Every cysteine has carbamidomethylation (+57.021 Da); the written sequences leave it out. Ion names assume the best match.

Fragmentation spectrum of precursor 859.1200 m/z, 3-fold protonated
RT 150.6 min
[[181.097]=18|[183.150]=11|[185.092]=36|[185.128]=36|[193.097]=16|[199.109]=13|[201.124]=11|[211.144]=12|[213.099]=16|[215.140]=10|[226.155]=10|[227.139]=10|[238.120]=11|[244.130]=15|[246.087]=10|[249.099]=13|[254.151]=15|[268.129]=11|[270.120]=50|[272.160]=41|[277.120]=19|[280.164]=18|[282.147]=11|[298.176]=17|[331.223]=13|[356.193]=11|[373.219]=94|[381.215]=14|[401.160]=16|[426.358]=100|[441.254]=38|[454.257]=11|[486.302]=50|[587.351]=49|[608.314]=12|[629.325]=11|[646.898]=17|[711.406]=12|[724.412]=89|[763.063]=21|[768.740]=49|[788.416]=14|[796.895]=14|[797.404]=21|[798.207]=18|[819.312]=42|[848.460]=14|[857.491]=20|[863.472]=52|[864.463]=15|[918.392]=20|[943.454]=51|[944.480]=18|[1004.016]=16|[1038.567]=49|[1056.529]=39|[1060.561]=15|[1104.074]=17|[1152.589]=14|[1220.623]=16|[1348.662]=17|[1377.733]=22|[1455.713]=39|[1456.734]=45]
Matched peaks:
y3 373.219
y4 486.302
y5 587.351
y6 724.412
y9 1038.567
y13 1455.713
y14++ 796.895
y18++ 1004.016
y19++ 1060.561
y20++ 1104.074
y21++ 1152.589
b3 272.160
y3-NH3 356.193
y8-NH3++ 454.257
y17-H2O++ 944.480
b3-H2O 254.151
PSL-H2O internal 280.164
PSL internal 298.176
y14++ iso1 797.404
Proposed sequence: LGTPSLTLQ[Deamidated]AHSCGINSLHTLPTR, highly likely
Chemical formula: C110H183N33O36S
Share of listed intensity explained: 37%
Protein match: tRNA (34-2'-O)-methyltransferase regulator WDR6 (WDR6, Q9NNW5)
Position in protein: 969-992
Taxon: Homo sapiens
Neutral mass: 2574.338 Da
Stretches of unproven order: L1-T3, T7-A10, S12-I15, N16-L18, P22-R24

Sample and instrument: The origin of the sample is Homo sapiens. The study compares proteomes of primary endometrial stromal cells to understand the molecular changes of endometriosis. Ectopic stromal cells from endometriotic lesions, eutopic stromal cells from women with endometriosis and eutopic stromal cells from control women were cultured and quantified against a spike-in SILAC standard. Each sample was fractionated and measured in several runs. Sample details: material: eutopic endometrial stromal cells; method: SILAC spike-in standard, Q Exactive LC-MS/MS. Proteolytic enzyme: trypsin. Fragmentation was done with HCD.